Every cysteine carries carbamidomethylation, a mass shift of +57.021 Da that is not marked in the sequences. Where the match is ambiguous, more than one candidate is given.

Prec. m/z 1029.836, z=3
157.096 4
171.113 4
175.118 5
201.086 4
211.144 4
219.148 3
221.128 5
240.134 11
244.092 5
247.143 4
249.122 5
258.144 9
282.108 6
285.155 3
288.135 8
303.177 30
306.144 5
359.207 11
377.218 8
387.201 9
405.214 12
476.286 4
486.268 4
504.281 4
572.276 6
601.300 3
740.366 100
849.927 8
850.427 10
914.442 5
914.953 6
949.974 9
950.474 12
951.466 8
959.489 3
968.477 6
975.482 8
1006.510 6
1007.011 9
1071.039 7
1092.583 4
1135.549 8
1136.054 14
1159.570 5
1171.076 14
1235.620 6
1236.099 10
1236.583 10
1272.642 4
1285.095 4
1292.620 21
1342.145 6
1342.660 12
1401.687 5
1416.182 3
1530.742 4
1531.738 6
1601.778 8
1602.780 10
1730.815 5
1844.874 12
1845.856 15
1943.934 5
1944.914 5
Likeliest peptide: VGTFVNEAEELAEGAAFRLDLDPAPGDAGR
Assignment confidence: very high
Matched intensity: 67%
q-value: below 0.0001
Source protein: Pyruvate kinase (pyk, Q5LMG3)
Protein positions: 77-106
Species: Ruegeria pomeroyi
Measured neutral mass: 3086.486 Da
Order not shown by the fragments: V1-G2, N6-E7, G14-D20, L21-D22, P23-A24, P25-D27, A28-G29
Marked peaks: {"157.10": "b2", "175.12": "y1", "201.09": "int. EA", "219.15": "int. FV-28", "221.13": "int. TF-28", "240.13": "b3-18", "244.09": "int. NE", "247.14": "int. FV", "249.12": "int. TF", "258.14": "b3", "288.14": "int. GTF-18", "303.18": "y3", "306.14": "int. GTF", "377.22": "a4", "387.20": "b4-18", "405.21": "b4", "476.29": "a5", "486.27": "b5-18", "504.28": "b5", "572.28": "y6", "601.30": "b6-17", "740.37": "y8", "849.93": "y17^2", "850.43": "y17^2+i", "914.44": "y18^2", "949.97": "y19^2", "950.47": "y10-18", "968.48": "y10", "1006.51": "y20^2", "1007.01": "y20^2+i", "1071.04": "y21^2", "1135.55": "y22^2", "1136.05": "y22^2+i", "1171.08": "y23^2", "1292.62": "y25^2", "1342.15": "y26^2"}

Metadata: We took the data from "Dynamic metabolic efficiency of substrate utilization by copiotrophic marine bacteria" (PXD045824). Species in the dataset: Alteromonas macleodii and Ruegeria pomeroyi DSS-3. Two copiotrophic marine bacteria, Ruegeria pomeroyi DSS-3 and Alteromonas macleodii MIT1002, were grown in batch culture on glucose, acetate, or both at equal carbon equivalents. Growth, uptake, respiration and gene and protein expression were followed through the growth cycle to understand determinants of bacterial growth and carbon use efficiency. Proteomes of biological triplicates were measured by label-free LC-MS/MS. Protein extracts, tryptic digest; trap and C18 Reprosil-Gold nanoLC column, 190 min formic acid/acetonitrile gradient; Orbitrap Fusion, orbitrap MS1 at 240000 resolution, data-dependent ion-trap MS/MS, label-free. The sample: strain: DSS-3; material: cells; medium: glucose + acetate. Proteolytic enzyme: trypsin. The instrument was Orbitrap Fusion.